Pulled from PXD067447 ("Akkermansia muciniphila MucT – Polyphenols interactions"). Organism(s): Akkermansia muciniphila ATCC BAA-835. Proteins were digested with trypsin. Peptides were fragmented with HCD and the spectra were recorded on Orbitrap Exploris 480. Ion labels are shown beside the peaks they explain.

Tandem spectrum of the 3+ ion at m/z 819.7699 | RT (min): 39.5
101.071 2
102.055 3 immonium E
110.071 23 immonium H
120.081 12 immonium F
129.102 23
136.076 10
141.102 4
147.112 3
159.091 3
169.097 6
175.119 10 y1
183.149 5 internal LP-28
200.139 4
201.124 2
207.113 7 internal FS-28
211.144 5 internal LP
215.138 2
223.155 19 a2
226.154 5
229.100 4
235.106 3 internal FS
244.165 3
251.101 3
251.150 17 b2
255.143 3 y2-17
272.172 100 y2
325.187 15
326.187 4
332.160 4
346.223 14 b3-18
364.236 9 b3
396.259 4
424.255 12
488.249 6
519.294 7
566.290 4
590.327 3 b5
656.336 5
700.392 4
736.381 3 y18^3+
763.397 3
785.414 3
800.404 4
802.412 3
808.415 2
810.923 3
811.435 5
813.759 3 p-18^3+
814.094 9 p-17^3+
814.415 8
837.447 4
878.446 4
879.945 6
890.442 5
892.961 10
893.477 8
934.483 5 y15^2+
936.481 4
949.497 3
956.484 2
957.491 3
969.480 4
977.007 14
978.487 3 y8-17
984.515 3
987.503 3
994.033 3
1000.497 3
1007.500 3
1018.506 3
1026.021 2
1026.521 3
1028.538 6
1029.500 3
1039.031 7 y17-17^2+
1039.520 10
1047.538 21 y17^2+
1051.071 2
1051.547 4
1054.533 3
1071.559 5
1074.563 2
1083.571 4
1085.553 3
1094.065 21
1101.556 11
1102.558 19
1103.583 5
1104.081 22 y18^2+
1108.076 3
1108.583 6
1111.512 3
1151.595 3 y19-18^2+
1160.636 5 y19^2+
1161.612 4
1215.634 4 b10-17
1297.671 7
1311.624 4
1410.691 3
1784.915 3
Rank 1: HILPEIPFREVMGFSERFPR, probability 0.90
Modifications: none | Calculated monoisotopic mass: 2456.2787 Da | Precursor mass error: +3.7 ppm | Backbone bonds with an ion: 6 of 19 | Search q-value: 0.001 | Source protein: phosphoglycolate phosphatase (Amuc_0179, B2ULX9) | Position in protein: 126-145